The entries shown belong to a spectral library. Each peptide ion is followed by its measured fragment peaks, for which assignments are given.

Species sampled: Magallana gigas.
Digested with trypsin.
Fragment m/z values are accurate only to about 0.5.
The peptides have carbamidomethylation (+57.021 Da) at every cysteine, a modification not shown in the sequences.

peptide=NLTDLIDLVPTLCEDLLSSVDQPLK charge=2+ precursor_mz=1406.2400
	512.29[14]
	670.46[32] = b6
	695.52[14]
	700.11[14]
	707.37[15]
	736.48[16]
	750.62[29]
	752.49[14]
	767.47[32] = b7-H2O
	768.48[25]
	769.47[26] = y7-NH3
	782.54[14]
	785.51[29] = b7
	786.65[16]
	847.69[20]
	849.61[21]
	853.89[36]
	866.49[20]
	873.50[26] = y8
	874.64[19] = y8 isotope
	880.58[25] = b8-H2O
	882.60[16]
	884.56[14]
	898.62[41] = b8
	899.78[21] = b8 isotope
	962.55[29]
	974.90[15]
	979.96[45]
	980.64[93] = b9-NH3
	986.68[15]
	997.60[133] = b9
	998.62[89] = b9 isotope
	1102.51[19]
	1171.04[32]
	1177.81[16]
	1186.65[16]
	1214.53[22]
	1267.33[16]
	1277.78[22]
	1290.63[20]
	1291.75[24] = b12-NH3
	1309.97[19]
	1343.71[17]
	1344.64[17]
	1363.09[20]
	1390.27[17]
	1503.82[96] = y13
	1504.81[50] = y13 isotope
	1568.34[27]
	1585.51[19]
	1597.88[15] = b14
	1617.28[26]
	1618.04[24]
	1700.97[27] = y15-NH3
	1717.88[21] = y15
	1779.95[19]
	1796.95[21] = y16-H2O
	1797.96[43]
	1814.99[830] = y16
	1815.97[999] = y16 isotope
	1817.22[50]
	1914.51[98]
	1915.65[149]
	1940.71[43]
ID confidence: very high

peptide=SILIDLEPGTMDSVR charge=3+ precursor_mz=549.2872
	173.07[99] = a2
	201.08[131] = b2
	314.27[72] = b3
	358.29[27]
	392.76[57] = b7++
	422.73[231] = y8-H2O++
	423.35[65]
	427.31[116] = b4
	431.82[873] = y8++
	476.53[253]
	478.23[28]
	487.27[76]
	496.25[178] = y9++
	515.88[26]
	520.08[36]
	520.94[35]
	522.50[69]
	528.25[142]
	529.22[25]
	531.26[58]
	532.22[46]
	536.50[35]
	537.21[68]
	537.88[46]
	539.59[79]
	540.19[49]
	540.90[30]
	577.05[29]
	584.27[54]
	601.40[194] = y11-H2O++
	602.73[37]
	607.24[69] = y5
	610.30[44] = y11++
	611.05[26]
	618.34[26]
	624.99[37]
	637.29[58]
	645.32[43]
	649.18[34]
	655.43[119] = b6
	657.92[281] = y12-H2O++
	659.10[33]
	661.43[28]
	667.01[52] = y12++
	668.17[30]
	671.48[27]
	682.57[28]
	699.68[25]
	705.64[34]
	708.46[59] = y6
	709.48[25] = y6 isotope
	711.39[27]
	714.50[999] = y13-H2O++
	715.64[86]
	723.45[230] = y13++
	765.41[34] = y7
	766.51[109] = b7-H2O
	784.41[262] = b7
	785.48[62] = b7 isotope
	844.46[133] = y8-H2O
	845.40[52]
	862.46[70] = y8
	863.48[27]
	895.47[51]
ID confidence: very high